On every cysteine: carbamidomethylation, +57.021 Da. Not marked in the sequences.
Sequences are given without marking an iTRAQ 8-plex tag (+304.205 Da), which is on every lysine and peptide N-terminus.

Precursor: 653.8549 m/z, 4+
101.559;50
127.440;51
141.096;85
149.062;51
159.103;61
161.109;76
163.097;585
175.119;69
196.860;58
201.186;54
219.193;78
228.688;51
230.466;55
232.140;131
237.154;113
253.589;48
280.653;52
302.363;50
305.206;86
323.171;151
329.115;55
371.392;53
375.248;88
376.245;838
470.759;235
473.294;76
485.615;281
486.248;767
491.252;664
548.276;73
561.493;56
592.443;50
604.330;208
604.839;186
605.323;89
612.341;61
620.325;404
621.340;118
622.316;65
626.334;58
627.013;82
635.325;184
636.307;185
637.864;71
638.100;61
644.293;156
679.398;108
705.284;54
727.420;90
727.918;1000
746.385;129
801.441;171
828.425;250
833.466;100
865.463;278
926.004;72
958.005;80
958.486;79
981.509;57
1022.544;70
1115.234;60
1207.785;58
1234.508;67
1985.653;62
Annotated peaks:
| m/z | ion |
|---|---|
| 175.119 | y1 |
| 323.171 | internal-PPQ |
| 376.245 | b1 |
| 473.294 | b2 |
| 485.615 | y10+++ |
| 679.398 | y9++ |
| 727.918 | y10++ |
| 746.385 | y18+++ |
| 801.441 | y11++ |
| 828.425 | y7 |
| 833.466 | y13-CH4SO++ |
| 865.463 | y13++ |
| 926.004 | y15-CH4SO++ |
| 958.005 | y15++ |
Assignment: APPQGQGAM[Oxidation]PPKPQTAQQR, 0.99
Mods: oxidation on M9 | Chemical formula: C98[13C]14H186N34[15N]2O33S | Theoretical neutral mass: 2611.4114 Da | Error: -8.0 ppm | Protein: GYF domain-containing protein (PTTT1_LOCUS45594, A0A8J9SV53) | Residues: 877-895 | Measured neutral mass: 2611.390 Da | Residues whose order the peaks leave open: P3-Q4, G5-Q6, G7-A8, P11-K12, P13-Q18

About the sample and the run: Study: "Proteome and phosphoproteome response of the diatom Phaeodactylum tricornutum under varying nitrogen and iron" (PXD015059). Species sampled: Phaeodactylum tricornutum. Recorded for this sample: material: cells. Digest: trypsin. The instrument in this experiment was LTQ Orbitrap Velos.